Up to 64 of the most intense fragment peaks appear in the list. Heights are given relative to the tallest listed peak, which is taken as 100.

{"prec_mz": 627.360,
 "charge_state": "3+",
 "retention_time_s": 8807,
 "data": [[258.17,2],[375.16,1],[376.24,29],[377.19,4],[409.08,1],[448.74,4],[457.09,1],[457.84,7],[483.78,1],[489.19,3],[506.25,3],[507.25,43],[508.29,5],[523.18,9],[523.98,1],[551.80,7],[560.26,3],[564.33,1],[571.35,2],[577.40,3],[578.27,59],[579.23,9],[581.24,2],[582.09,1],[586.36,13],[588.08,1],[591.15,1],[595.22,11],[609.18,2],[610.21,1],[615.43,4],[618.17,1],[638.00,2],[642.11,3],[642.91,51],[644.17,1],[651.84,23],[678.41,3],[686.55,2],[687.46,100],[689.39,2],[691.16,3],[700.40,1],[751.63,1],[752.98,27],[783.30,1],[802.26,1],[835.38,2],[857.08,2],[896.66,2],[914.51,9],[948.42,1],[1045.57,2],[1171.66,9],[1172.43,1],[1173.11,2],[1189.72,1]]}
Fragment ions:
ion	m/z
y1	376.24
y2	507.25
y3	578.27
b3	571.35
b4	700.40
b6	914.51
b6++	457.84
b7	1045.57
b7++	523.18
b8++	551.80
b9++	595.22
b10++	651.84
b11++	687.46
b12++	752.98
y2-H2O	489.19
y3-H2O	560.26
b6-H2O++	448.74
b9-H2O	1171.66
b9-H2O++	586.36
b10-H2O++	642.91
b11-H2O++	678.41
y1 iso1	377.19
y2 iso1	508.29
y3 iso1	579.23
Likeliest peptide: [TMT6plex]-LEVETIMGSIAMK[TMT6plex] [very high, 99%]
Molecular formula: C77[13C]8H148N16[15N]2O24S2
Bond coverage: 9 of 12
Protein: Alpha-actinin A (PAPYR_10900, A0ABQ8U4V7)
Protein's organism: Paratrimastix pyriformis
Stretches of unproven order: L1-V3, T5-I6

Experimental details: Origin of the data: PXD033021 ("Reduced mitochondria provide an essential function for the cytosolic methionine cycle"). Organism: Paratrimastix pyriformis. The study maps the subcellular proteome of the free-living anaerobic flagellate Paratrimastix pyriformis, which has reduced mitochondria, using LOPIT. Differential centrifugation fractions were TMT-labelled, pooled into one multiplex and split into high-pH reversed-phase fractions, to assign proteins to organelles including those of one-carbon folate metabolism. Sample details: material: cells; tmt channels: differential centrifugation subcellular fractions (LOPIT). Digestion: trypsin. Acquisition details: instrument Orbitrap Fusion, fragmentation CID. Fragment m/z values are accurate only to about 0.5.